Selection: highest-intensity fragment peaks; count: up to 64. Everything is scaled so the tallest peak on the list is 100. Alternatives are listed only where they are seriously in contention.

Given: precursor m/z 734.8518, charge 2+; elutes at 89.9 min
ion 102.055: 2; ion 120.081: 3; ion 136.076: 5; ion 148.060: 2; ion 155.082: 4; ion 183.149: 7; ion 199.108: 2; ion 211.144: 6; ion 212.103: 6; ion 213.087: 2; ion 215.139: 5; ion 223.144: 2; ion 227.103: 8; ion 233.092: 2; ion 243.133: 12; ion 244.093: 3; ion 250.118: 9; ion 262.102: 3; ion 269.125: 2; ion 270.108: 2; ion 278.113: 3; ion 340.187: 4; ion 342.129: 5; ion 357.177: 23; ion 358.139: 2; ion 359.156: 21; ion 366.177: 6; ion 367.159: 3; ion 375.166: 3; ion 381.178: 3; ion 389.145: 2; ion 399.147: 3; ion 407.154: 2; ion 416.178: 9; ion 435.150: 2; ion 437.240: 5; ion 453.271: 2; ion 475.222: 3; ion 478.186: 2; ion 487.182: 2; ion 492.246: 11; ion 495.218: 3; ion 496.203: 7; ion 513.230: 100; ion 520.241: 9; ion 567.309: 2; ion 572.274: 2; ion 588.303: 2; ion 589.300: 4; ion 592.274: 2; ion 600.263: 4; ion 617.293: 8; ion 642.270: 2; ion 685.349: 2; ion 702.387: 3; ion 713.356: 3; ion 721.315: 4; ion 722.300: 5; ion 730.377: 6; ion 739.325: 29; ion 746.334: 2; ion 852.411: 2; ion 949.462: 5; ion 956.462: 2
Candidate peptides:
#1 LENYPIPEPGPNE	99%
Monoisotopic mass: 1467.6882 Da; Error: +0.6 ppm; Explained intensity: 91%; Cleavages seen: 11 of 12; Source protein: Sorbitol dehydrogenase (SORD, Q00796); Residues: 22-34; Residues whose order the peaks leave open: L1-E2
Identified fragments: 102.06 = imm E; 136.08 = imm Y; 148.06 = y1; 155.08 = PG internal; 183.15 = PI-CO internal; 199.11 = PE-CO internal; 211.14 = PI internal; 212.10 = PN internal; 215.14 = a2; 227.10 = PE internal; 243.13 = b2; 244.09 = y2-H2O; 250.12 = NY-CO internal; 262.10 = y2; 269.13 = GPN internal; 278.11 = NY internal; 340.19 = IPE internal; 342.13 = y3-NH3; 357.18 = b3; 359.16 = y3; 366.18 = PGPN internal; 375.17 = NYP internal; 381.18 = PEPG internal; 389.15 = ENY-H2O internal; 399.15 = y4-NH3; 407.15 = ENY internal; 416.18 = y4; 437.24 = PIPE internal; 492.25 = a4; 495.22 = y5-H2O; 496.20 = y5-NH3; 513.23 = y5; 520.24 = b4; 589.30 = a5; 592.27 = PEPGPN internal; 600.26 = b5-NH3; 617.29 = b5; 642.27 = y6; 702.39 = a6; 713.36 = b6-NH3; 721.32 = y7-H2O; 722.30 = y7-NH3; 730.38 = b6; 739.33 = y7; 852.41 = y8; 949.46 = y9

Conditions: Sampled organism(s): Homo sapiens. Experimental condition: method: Q Exactive, LC-MS/MS. Precursors were fragmented using HCD.